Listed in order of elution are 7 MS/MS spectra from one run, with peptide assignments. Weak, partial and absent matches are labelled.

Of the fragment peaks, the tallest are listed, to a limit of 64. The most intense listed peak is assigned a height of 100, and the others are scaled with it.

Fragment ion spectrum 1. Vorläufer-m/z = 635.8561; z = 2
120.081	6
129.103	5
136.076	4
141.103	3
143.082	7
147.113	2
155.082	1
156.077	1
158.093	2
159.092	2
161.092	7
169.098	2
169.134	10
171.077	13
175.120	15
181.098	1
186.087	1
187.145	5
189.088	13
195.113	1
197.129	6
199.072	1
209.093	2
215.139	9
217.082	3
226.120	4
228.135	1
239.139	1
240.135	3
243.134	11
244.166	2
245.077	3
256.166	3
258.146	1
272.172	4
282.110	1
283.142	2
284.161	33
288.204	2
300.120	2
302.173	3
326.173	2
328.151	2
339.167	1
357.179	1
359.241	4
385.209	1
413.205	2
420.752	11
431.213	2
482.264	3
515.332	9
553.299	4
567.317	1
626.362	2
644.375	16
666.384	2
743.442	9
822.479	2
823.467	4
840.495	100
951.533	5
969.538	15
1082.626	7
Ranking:
  STLEPVEK(+27.99)ALR, 90%
Explained intensity: 82%
Backbone bonds with an ion: 9 of 10
Residues whose order the peaks leave open: S1-T2
Assigned peaks: 158.093: y1-NH3; 161.092: a2; 169.134: int. PV-CO; 171.077: b2-H2O; 175.120: y1; 187.145: int. TL-CO; 189.088: b2; 197.129: int. PV; 215.139: int. TL; 228.135: int. K(+27.99)A; 243.134: int. LE; 284.161: b3-H2O; 288.204: y2; 302.173: b3; 326.173: int. EPV; 339.167: int. EK(+27.99)A-H2O; 357.179: int. EK(+27.99)A; 359.241: y3; 385.209: int. VEK(+27.99); 413.205: b4-H2O; 420.752: y7++; 431.213: b4; 482.264: int. PVEK(+27.99); 515.332: y4; 553.299: int. PVEK(+27.99)A; 626.362: y5-H2O; 644.375: y5; 666.384: int. PVEK(+27.99)AL; 743.442: y6; 822.479: y7-H2O; 823.467: y7-NH3; 840.495: y7; 951.533: y8-H2O; 969.538: y8; 1082.626: y9

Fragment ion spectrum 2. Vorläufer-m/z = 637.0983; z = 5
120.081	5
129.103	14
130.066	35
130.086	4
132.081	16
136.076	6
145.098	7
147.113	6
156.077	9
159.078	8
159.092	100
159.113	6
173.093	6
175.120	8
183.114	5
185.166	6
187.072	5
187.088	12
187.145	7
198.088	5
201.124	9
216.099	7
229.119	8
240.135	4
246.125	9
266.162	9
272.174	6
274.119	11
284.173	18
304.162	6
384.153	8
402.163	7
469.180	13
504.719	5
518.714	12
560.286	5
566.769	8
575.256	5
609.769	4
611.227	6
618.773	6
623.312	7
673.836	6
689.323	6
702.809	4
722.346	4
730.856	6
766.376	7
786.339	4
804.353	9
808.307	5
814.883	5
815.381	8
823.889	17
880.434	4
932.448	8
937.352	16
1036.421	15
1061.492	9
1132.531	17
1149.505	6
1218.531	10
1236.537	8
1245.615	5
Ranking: no confident match

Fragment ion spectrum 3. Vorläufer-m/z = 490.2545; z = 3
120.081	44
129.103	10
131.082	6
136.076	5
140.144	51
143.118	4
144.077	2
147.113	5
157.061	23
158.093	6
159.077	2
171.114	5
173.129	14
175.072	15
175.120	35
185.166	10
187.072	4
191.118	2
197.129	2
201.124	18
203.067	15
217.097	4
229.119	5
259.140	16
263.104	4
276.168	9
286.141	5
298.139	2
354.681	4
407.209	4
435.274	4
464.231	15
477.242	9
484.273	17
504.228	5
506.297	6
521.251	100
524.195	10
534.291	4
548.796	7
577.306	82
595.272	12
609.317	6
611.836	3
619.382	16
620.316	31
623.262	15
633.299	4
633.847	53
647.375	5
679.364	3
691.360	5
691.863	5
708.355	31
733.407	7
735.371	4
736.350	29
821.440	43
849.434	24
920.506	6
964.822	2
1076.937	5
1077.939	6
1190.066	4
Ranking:
  SDIGEVILVGGMTR + a sodium ion in place of a proton (+21.982 Da) (site open), 90%
Protein: Stress-70 protein, mitochondrial (HSPA9, P38646)
Taxon: Homo sapiens
Assigned peaks: 143.118: int. IG-CO; 158.093: y1-NH3; 171.114: int. IG; 175.072: a2; 175.120: y1; 201.124: int. DI-CO; 203.067: b2; 229.119: int. DI; 259.140: y2-NH3; 276.168: y2; 286.141: int. DIG; 298.139: b3-H2O; 407.209: y3; 464.231: y4; 504.228: y5-NH3; 521.251: y5; 524.195: b5; 548.796: y10++; 577.306: y11++; 595.272: a6; 620.316: y6; 623.262: b6; 633.847: y12++; 691.360: y13++; 691.863: y13++ 13C; 708.355: a7; 733.407: y7; 736.350: b7; 821.440: a8; 849.434: b8

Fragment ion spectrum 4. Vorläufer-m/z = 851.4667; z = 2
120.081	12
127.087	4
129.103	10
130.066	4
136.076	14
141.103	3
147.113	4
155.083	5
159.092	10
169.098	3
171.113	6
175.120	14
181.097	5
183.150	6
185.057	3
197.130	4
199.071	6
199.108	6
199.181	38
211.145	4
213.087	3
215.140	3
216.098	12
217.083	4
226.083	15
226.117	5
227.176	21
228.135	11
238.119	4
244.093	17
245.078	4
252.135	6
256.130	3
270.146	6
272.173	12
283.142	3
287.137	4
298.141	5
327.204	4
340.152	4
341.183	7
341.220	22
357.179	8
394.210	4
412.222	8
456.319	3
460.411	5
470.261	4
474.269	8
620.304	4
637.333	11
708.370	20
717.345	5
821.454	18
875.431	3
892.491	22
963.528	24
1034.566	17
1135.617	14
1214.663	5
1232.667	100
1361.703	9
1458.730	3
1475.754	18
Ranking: no reliable match

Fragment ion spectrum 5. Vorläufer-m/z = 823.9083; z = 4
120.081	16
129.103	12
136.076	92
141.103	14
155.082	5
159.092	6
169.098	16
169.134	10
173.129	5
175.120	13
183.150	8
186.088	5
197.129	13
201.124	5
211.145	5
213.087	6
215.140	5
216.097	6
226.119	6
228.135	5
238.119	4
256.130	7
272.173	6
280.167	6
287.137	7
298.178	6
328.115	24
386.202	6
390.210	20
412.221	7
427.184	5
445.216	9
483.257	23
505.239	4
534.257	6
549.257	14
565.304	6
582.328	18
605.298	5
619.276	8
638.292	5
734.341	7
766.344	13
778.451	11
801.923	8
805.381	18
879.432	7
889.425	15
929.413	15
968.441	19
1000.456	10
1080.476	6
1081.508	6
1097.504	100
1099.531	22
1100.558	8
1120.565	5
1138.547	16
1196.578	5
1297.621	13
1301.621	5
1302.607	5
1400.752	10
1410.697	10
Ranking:
  M(+31.99)KEIAEAYLGYPVTNAVITVPAYFNDSQR, 85%
Explained intensity: 73%
Backbone bonds with an ion: 18 of 28
Protein: Heat shock 70 kDa protein 1A (HSPA1A, P0DMV8)
Taxon: Homo sapiens
Residues whose order the peaks leave open: M1-I4, L9-G10, P12-V17, S27-Q28
Assigned peaks: 120.081: immonium F; 136.076: immonium Y; 141.103: int. PA-CO; 169.098: int. PA; 169.134: int. PV-CO; 173.129: int. VT-CO; 175.120: y1; 186.088: int. NA; 197.129: int. PV; 201.124: int. VT; 215.140: int. IT; 216.097: int. TN; 280.167: int. PVT-H2O; 287.137: int. TNA; 298.178: int. PVT; 386.202: int. VTNA; 390.210: y3; 412.221: int. PVTN; 483.257: int. PVTNA; 505.239: y4; 534.257: b4; 549.257: y9++; 582.328: int. PVTNAV; 605.298: b5; 619.276: y5; 734.341: b6; 766.344: y6; 805.381: b7; 929.413: y7; 968.441: b8; 1000.456: y8; 1080.476: y9-NH3; 1097.504: y9; 1138.547: b10; 1196.578: y10; 1297.621: y11; 1301.621: b11; 1410.697: y12

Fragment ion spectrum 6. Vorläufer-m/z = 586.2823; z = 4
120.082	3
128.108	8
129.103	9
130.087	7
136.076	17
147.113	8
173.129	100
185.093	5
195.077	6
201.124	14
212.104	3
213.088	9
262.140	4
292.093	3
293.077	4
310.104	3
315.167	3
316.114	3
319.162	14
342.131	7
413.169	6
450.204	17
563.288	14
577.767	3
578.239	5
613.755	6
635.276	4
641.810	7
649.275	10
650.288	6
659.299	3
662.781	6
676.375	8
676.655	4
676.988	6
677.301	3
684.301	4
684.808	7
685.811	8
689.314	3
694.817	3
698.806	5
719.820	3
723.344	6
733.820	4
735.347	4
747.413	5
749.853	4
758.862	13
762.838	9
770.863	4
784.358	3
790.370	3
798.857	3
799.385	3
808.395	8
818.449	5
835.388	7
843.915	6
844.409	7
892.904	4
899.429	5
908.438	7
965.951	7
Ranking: none found

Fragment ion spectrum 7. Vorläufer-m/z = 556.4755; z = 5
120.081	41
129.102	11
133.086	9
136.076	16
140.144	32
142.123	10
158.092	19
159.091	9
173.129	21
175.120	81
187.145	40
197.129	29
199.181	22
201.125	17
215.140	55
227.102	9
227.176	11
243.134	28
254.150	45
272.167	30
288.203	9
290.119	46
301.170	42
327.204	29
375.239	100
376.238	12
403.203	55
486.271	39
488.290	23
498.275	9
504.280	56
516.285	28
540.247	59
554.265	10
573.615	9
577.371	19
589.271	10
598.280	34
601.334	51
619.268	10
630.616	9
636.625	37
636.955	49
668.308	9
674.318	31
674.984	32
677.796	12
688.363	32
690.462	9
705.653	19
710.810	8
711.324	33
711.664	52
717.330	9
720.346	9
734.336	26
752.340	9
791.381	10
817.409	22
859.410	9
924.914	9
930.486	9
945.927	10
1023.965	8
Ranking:
  ITGMLLEIDNSELLHMLESPESLR plus a calcium ion in place of two protons (+37.947 Da), site not determined, 90%
Assigned peaks: 158.092: y1-NH3; 173.129: int. SL-CO; 175.120: y1; 187.145: a2; 197.129: b2-H2O; 199.181: int. LL-CO; 201.125: int. SL; 215.140: b2; 227.102: int. PE; 227.176: int. LL; 243.134: int. LE; 254.150: b3-H2O; 288.203: y2; 290.119: int. TGM; 301.170: y5++; 375.239: y3; 403.203: b4; 486.271: y4-H2O; 488.290: a5; 498.275: b5-H2O; 504.280: y4; 516.285: b5; 601.334: y5; 636.625: y16+++; 636.955: y16+++ 13C; 674.318: y17+++; 688.363: y6; 717.330: y18+++; 817.409: y7; 859.410: b15++; 930.486: y8; 945.927: y16-NH3++

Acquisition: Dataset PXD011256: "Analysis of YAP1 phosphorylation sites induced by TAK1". Sample source (organism): Homo sapiens. Anti-Flag immunoprecipitation of YAP from transfected HEK293T cells, trypsin digestion 16 h, C18 ZipTip desalting; nano-LC (Easy nLC, 12 cm C18 1.9 µm column) on LTQ Orbitrap Elite; label-free phosphosite quantitation by extracted ion chromatograms. Sample conditions: strain: HEK293T; material: cells; genotype: Flag-YAP with HA-TAK1 kinase-dead overexpression; extract: anti-Flag immunoprecipitate (YAP). The proteins were cleaved with trypsin. The instrument in this experiment was LTQ Orbitrap Elite; ions were fragmented by HCD.